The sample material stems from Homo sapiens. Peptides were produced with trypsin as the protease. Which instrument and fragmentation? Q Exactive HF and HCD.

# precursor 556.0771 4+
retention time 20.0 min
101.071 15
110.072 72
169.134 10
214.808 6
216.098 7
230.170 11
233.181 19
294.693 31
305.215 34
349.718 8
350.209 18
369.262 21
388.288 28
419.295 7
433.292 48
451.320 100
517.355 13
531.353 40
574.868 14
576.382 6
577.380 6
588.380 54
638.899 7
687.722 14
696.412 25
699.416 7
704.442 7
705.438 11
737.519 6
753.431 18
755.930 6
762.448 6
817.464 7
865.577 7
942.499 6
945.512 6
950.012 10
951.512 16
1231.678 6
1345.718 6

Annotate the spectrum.
451.320 y1 | 110.072 imm. H | 588.380 y2 | 433.292 b2²⁺ | 531.353 b4²⁺ | 305.215 intact tag | 294.693 y2²⁺ | 696.412 b7²⁺ | 369.262 b1²⁺ | 350.209 y3-NH3²⁺ | 753.431 b8²⁺ | 101.071 imm. Q | 574.868 b5²⁺ | 638.899 b6²⁺ | 216.098 SQ internal | 699.416 y3-NH3 | 817.464 b9²⁺ | 865.577 b2 | 737.519 b1 | 945.512 y5

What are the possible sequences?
{"(tmtpro)-K(tmtpro)QPVSQDNQHK(tmtpro)": 0.99}

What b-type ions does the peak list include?
b1, b2, b4, b5, b6, b7, b8 and b9.

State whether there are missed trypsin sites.
The sequence shows 1: after K1.